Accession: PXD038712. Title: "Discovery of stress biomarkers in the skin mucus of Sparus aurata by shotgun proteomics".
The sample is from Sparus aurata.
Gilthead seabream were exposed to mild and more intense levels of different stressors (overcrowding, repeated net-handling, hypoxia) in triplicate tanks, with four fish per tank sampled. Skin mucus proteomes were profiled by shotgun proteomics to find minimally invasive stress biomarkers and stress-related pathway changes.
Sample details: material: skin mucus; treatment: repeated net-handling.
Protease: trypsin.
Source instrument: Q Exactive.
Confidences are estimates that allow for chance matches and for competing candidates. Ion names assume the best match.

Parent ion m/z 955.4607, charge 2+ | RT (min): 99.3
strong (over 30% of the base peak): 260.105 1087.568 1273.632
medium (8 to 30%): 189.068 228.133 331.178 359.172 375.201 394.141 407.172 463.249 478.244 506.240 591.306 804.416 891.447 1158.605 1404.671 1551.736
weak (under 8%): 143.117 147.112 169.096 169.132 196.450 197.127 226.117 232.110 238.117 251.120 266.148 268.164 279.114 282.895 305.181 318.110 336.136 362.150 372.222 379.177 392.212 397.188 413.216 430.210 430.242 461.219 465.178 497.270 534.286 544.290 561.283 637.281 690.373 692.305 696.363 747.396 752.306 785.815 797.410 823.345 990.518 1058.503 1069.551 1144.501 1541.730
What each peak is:
- 147.112: y(1) +K
- 305.181: y(3) +SA
- 392.212: y(4) +S
- 463.249: y(5) +A
- 534.286: y(6) +A
- 591.306: y(7) +G
- 690.373: y(8) +V
- 747.396: y(9) +G
- 804.416: y(10) +G
- 891.447: y(11) +S
- 990.518: y(12) +V
- 1087.568: y(13) +P
- 544.290: y(13)++
- 1158.605: y(14) +A
- 1273.632: y(15) +D
- 1404.671: y(16) +M
- 1551.736: y(17) +F
- 189.068: b(2) +MG
- 260.105: b(3) +A
- 359.172: b(4) +V
- 506.240: b(5) +F
- 637.281: b(6) +M
- 752.306: b(7) +D
- 823.345: b(8) +A
- 1069.551: y(13)-H2O
- 232.110: a(3)
- 331.178: a(4)
- 478.244: a(5)
- 169.096: internal AP
- 169.132: internal PV-CO
- 197.127: internal PV
- 228.133: internal GAV
- 251.120: internal FM-CO
- 268.164: internal APV
- 279.114: internal FM
- 318.110: internal MDA
- 375.201: internal GAVF
- 394.141: internal FMD
- 465.178: internal FMDA
- 497.270: internal PVSGGV
ID: MGAVFMDAPVSGGVGAASSAK [secure]
Formula: C81H132N22O27S2 | Calculated mass: 1908.9074 Da | Bonds covered: 18 of 20 | Neutral mass: 1908.907 Da | Order taken from the database: M1-G2, S19-A20
Probably mixed in: RVEIADDEESPASAAPASTLPAVPVTSVSSSPQAEPQK (4+, m/z 955.48): y(3) 372.222, y(7) 797.410, y(10) 1058.503, b(10) 1144.501